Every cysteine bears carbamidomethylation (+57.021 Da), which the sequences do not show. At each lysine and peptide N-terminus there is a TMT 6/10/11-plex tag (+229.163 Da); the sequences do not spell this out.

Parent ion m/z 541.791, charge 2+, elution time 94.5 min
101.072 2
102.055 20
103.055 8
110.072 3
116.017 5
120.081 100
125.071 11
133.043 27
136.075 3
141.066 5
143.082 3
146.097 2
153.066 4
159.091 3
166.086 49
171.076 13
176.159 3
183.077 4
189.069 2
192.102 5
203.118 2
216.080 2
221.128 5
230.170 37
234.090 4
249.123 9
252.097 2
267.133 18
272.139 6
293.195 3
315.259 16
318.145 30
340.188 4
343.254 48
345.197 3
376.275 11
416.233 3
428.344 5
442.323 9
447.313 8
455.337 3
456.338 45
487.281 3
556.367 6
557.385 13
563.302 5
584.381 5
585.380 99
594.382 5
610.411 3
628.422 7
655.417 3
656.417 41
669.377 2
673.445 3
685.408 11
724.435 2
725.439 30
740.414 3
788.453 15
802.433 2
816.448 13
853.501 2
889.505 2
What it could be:
* LLEACTF (near certain, 98%)
Modifications: only the fixed ones
Calculated monoisotopic mass: 1081.5681 Da
Explained intensity: 69%
Bond coverage: 6 of 6
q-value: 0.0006
Protein: Serotransferrin (TF, Q29443)
Taxon: Bos taurus
Precursor neutral mass: 1081.567 Da
Specificity: one end was not made by the enzyme
Order not shown by the fragments: none
Fragment assignments: 166.086 = y1, 267.133 = y2, 343.254 = b1, 456.338 = b2, 585.380 = b3, 656.417 = b4, 816.448 = b5, 249.123 = y2-H2O, 315.259 = a1, 428.344 = a2, 557.385 = a3, 628.422 = a4, 788.453 = a5, 102.055 = imm. E, 120.081 = imm. F, 133.043 = imm. C(cam), 230.170 = whole tag

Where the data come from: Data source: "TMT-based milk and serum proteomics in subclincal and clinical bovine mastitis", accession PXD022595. The sample was sourced from Bos taurus. BCA protein assay; 35 µg protein reduced (DTT), alkylated (IAA), acetone-precipitated, trypsin-digested; TMT sixplex labelling with pooled internal standard; DDA LC-MS/MS on Q Exactive. Experimental condition: material: serum. enzyme=trypsin. Spectra were acquired on Q Exactive.